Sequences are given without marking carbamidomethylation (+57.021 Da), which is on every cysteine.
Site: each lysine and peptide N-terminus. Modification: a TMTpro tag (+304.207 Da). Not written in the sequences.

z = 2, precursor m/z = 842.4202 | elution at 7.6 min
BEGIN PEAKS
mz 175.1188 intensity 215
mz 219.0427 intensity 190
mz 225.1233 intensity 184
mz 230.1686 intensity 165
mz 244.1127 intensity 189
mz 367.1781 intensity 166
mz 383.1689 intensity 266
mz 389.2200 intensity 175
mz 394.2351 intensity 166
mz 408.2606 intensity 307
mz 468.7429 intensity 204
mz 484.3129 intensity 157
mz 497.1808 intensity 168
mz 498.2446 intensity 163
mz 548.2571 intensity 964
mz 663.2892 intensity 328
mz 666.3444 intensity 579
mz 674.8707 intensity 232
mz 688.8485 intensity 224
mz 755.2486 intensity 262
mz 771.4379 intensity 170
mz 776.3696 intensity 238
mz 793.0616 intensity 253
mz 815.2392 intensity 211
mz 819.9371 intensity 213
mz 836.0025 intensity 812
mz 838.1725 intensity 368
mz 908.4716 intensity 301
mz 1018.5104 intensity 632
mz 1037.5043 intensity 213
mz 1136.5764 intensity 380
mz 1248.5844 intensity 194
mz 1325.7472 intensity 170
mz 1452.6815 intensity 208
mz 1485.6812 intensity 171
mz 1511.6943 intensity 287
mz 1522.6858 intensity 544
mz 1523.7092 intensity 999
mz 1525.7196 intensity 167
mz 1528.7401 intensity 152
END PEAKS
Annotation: 175.1188 (y(1)), 548.2571 (y(4)), 663.2892 (y(5)), 776.3696 (y(6)), 1018.5104 (y(8)), 1248.5844 (y(10)), 666.3444 (b(3)), 908.4716 (b(5)), 1136.5764 (b(7)), 408.2606 (a(1))
Top candidate: MTELEIDMNQR
How sure: almost certain, 99%
Chemical formula: C63[13C]7H119N17[15N]2O24S2 | Monoisotopic mass: 1682.8292 Da | Intensity explained: 35% | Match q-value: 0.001 | Species: Homo sapiens | Measured neutral mass: 1682.826 Da

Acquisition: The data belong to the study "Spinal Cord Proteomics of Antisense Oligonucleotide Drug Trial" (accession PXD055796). Species sampled: Homo sapiens. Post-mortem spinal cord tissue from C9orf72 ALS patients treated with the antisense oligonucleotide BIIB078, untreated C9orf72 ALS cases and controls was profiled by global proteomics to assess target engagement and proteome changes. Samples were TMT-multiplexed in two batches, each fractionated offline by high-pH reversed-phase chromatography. Recorded for this sample: run type: fraction series; material: spinal cord tissue; extract: high-pH reversed-phase peptide fraction; fraction: 57. Digestion protease: trypsin. Measured on Orbitrap Astral (HCD).